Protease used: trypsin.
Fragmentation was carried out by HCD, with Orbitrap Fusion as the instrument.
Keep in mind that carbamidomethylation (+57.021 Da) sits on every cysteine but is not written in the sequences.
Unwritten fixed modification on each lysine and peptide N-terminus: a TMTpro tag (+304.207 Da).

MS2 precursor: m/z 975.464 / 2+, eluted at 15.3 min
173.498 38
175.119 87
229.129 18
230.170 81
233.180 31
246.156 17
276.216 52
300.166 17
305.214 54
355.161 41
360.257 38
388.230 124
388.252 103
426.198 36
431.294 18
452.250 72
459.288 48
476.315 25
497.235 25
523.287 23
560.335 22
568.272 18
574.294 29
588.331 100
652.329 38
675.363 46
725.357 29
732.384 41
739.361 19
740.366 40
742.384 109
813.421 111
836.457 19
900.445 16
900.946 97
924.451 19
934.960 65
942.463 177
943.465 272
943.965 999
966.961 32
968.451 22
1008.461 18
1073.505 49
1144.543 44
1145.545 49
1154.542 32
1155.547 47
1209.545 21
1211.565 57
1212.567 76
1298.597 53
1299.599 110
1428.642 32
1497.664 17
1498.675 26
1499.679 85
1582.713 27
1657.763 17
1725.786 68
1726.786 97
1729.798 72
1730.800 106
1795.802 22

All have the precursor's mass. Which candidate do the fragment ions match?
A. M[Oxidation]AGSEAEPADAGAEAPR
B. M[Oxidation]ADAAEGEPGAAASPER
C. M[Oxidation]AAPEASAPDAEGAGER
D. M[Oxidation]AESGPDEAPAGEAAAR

D, namely M[Oxidation]AESGPDEAPAGEAAAR. How many b and y ions match? 5 for A, 4 for B, 4 for C and 16 for D.

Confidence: confident, 99%
Fragment matches: {"y1": 175.119, "y2-NH3": 229.129, "y2": 246.156, "y3-NH3": 300.166, "intact tag": 305.214, "int(PAGE)": 355.161, "y4": 388.230, "int(PAGEA)": 426.198, "b1": 452.250, "b2-CH4SO": 459.288, "int(PAGEAA)": 497.235, "b2": 523.287, "y6": 574.294, "b3-CH4SO": 588.331, "b3": 652.329, "b4-CH4SO": 675.363, "y8-NH3": 725.357, "b5-CH4SO": 732.384, "b4": 739.361, "y8": 742.384, "y9": 813.421, "y10-H2O": 924.451, "y10": 942.463, "precursor-CH4SO 2+": 943.465, "b7": 1008.461, "b8-CH4SO": 1073.505, "b9-CH4SO": 1144.543, "b9-CH4SO isotope": 1145.545, "y12": 1154.542, "y13": 1211.565, "y13 isotope": 1212.567, "y14": 1298.597, "y16": 1498.675}